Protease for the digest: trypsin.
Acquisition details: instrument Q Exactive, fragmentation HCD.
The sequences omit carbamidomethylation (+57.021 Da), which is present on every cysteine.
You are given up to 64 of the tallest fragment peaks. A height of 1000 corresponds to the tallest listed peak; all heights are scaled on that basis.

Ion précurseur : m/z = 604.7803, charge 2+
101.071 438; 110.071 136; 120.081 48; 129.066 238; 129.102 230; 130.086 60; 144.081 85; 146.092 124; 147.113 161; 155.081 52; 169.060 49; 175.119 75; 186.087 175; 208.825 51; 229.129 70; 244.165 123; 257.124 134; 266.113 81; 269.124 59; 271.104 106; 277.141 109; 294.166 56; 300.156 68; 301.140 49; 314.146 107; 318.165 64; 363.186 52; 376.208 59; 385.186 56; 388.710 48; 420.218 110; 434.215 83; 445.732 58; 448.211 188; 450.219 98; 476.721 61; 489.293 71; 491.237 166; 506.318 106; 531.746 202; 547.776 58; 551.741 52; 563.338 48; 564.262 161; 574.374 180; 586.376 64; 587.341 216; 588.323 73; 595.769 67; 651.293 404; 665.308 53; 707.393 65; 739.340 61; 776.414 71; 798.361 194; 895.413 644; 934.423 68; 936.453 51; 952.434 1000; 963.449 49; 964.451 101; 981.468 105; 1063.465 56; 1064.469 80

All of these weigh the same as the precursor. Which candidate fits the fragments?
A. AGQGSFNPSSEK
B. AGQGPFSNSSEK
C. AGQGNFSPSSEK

B, i.e. AGQGPFSNSSEK. Matched b and y ions by option: 10 for A, 13 for B and 10 for C.

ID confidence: secure
Explained peaks: {"y(9)+": 952.434, "y(8)+": 895.413, "a(2)+": 101.071, "y(6)+": 651.293, "b(2)+": 129.066, "y(1)-H2O+": 129.102, "y(10)-H2O++": 531.746, "y(7)+": 798.361, "y(8)++": 448.211, "internal-GQ": 186.087, "y(5)+": 564.262, "y(1)+": 147.113, "b(3)+": 257.124, "b(4)+": 314.146, "y(4)+": 450.219, "a(3)+": 229.129, "y(9)-H2O+": 934.423, "parent-H2O++": 595.769, "y(9)++": 476.721, "y(1)-NH3+": 130.086, "y(10)-NH3+": 1063.465, "y(3)+": 363.186, "internal-GP": 155.081, "Imm-F": 120.081}